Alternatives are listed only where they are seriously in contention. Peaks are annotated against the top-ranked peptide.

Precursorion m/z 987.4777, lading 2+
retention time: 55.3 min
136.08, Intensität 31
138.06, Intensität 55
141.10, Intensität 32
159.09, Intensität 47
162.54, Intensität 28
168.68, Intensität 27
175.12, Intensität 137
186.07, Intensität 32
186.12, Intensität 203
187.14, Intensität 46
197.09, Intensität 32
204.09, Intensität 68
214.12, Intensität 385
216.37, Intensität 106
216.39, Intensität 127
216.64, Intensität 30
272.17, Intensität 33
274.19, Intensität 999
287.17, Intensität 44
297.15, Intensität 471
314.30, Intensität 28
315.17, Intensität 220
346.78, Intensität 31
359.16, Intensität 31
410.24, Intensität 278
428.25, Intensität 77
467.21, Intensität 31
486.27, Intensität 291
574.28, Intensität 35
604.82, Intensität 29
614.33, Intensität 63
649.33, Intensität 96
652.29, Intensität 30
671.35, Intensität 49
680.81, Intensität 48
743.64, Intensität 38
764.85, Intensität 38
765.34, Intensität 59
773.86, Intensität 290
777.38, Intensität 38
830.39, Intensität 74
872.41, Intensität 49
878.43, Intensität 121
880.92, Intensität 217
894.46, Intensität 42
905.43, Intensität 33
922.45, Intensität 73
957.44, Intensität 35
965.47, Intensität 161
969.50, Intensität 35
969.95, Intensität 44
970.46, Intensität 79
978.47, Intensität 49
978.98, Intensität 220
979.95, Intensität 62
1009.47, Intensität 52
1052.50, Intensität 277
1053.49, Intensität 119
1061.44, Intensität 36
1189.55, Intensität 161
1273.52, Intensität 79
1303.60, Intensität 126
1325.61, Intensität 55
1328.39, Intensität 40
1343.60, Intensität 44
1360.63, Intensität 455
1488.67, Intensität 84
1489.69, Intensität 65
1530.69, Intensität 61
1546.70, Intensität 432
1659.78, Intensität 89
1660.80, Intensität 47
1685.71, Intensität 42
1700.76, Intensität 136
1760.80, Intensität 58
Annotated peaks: y1 (175.12), y2 (274.19), y4 (486.27), y5 (649.33), y6 (777.38), y7 (878.43), y8 (965.47), y9 (1052.50), y10 (1189.55), y11 (1303.60), y11^2 (652.29), y12 (1360.63), y12^2 (680.81), y13 (1546.70), y13^2 (773.86), y14 (1659.78), y14^2 (830.39), y15 (1760.80), y15^2 (880.92), b2 (214.12), b3 (315.17), b4 (428.25), b5 (614.33), b6 (671.35), b8 (922.45), b9 (1009.47), b12 (1325.61), b13 (1488.67), b15 (1700.76), y12-NH3 (1343.60), y13-H2O^2 (764.85), y13-NH3^2 (765.34), y15-NH3^2 (872.41), b2-NH3 (197.09), b3-H2O (297.15), b4-H2O (410.24), b8-NH3 (905.43), a2 (186.12), a3 (287.17), prec-H2O^2 (978.47), prec-NH3^2 (978.98), immonium Y (136.08), immonium W (159.09)
Peptide candidates:
1. NVTIWGNHSSTQYPDVR - 0.99
PTMs: none | Molecular formula: C86H128N26O28 | Calculated monoisotopic mass: 1972.9391 Da | Error: +0.9 ppm | Share of listed intensity explained: 81% | Cleavages seen: 14 of 16 | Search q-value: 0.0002 | Observed mass: 1972.941 Da

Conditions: Enzyme used for proteolysis: trypsin. Spectra were recorded on Q Exactive HF-X using HCD fragmentation.